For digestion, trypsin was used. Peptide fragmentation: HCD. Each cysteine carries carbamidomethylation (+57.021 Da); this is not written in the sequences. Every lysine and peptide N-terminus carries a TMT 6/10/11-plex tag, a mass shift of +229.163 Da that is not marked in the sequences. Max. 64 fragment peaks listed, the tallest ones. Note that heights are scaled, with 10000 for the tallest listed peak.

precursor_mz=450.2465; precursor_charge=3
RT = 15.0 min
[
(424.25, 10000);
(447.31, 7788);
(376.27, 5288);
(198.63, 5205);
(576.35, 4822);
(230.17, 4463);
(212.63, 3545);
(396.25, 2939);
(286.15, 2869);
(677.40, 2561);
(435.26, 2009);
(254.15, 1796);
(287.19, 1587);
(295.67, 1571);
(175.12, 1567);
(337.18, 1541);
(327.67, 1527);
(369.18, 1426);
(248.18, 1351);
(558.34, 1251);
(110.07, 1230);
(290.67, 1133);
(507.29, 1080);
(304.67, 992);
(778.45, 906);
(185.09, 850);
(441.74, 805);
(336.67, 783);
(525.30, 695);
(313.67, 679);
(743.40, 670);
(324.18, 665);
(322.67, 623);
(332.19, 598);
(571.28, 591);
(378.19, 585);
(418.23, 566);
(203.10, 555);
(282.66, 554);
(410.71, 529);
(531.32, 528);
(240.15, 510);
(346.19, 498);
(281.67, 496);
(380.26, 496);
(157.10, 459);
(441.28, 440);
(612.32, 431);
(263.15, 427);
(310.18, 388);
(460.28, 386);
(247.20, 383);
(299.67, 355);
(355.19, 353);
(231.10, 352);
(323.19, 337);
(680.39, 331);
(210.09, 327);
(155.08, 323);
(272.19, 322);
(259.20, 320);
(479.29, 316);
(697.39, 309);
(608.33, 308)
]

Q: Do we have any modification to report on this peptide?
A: Yes. To be listed: oxidation on M3.

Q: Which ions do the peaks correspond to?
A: 376.27 = y1 +K | 447.31 = y2 +A | 576.35 = y3 +E | 677.40 = y4 +T | 778.45 = y5 +T | 287.19 = b1 +G | 424.25 = b2 +H | 212.63 = b2 2+ | 571.28 = b3 +M[+15.9949] | 286.15 = b3 2+ | 336.67 = b4 2+ +T | 558.34 = y3-H2O | 507.29 = b3-CH4SO | 327.67 = b4-H2O 2+ | 378.19 = b5-H2O 2+ | 259.20 = a1 | 396.25 = a2 | 185.09 = internal TT-H2O | 203.10 = internal TT | 231.10 = internal TE | 110.07 = immonium H | 230.17 = tag ion

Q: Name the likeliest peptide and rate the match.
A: GHM[+15.9949]TTEAK (very strong, 99%)

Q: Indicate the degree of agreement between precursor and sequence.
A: The calculated m/z comes out at 450.2480, for an error of -3.4 ppm.